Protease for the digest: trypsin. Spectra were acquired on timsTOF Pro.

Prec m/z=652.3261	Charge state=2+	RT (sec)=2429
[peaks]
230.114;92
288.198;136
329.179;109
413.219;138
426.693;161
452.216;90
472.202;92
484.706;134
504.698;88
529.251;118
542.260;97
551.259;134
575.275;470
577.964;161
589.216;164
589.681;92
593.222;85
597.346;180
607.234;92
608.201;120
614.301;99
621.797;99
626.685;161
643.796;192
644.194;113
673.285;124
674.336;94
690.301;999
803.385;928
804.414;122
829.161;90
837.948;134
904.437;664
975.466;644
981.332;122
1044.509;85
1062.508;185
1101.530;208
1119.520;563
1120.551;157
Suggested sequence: AIGSATLDGDDIR
How sure: 99%
Other candidates: nothing close
Modified residues: none
Calculated monoisotopic mass: 1302.6416 Da
Mass error: -3.0 ppm
Explained intensity: 57%
Observed mass: 1302.638 Da
Residues the ladder does not order: A1-I2, G9-D11, I12-R13
Interpreted peaks: y2 288.198; b4 329.179; y11-H2O^2+ 551.259; y5 575.275; y6 690.301; y7 803.385; y8 904.437; y9 975.466; y10 1062.508; y11 1119.520